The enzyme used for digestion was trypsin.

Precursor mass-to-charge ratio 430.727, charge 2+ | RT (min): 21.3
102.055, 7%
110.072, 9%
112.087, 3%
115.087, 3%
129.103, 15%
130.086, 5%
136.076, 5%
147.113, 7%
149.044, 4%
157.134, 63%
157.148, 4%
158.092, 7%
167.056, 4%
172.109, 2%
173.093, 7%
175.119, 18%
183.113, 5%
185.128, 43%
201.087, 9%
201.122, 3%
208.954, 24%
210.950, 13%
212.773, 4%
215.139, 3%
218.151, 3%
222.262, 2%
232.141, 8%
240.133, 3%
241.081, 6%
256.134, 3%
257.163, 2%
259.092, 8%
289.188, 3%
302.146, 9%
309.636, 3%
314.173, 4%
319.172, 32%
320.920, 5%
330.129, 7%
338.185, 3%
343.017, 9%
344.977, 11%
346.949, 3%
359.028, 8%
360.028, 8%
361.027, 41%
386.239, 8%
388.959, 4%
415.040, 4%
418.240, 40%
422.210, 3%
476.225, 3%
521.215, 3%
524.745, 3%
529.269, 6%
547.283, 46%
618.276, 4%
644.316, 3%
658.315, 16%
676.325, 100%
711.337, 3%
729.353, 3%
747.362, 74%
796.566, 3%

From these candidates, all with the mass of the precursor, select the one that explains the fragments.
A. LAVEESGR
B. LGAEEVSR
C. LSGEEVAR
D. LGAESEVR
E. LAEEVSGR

Answer: E
b and y ions matched: 6 for A, 2 for B, 3 for C, 2 for D and 9 for E.

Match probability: 99%
Fragment annotation: 175.119 [y1]; 232.141 [y2]; 319.172 [y3]; 418.240 [y4]; 547.283 [y5]; 676.325 [y6]; 747.362 [y7]; 185.128 [b2]; 314.173 [b3]; 158.092 [y1-NH3]; 302.146 [y3-NH3]; 529.269 [y5-H2O]; 658.315 [y6-H2O]; 729.353 [y7-H2O]; 157.134 [a2]; 422.210 [p-NH3 2+]; 173.093 [int AE-CO]; 201.087 [int AE]; 241.081 [int EE-H2O]; 259.092 [int EE]; 330.129 [int AEE]; 102.055 [imm E]; 112.087 [imm R-NH3]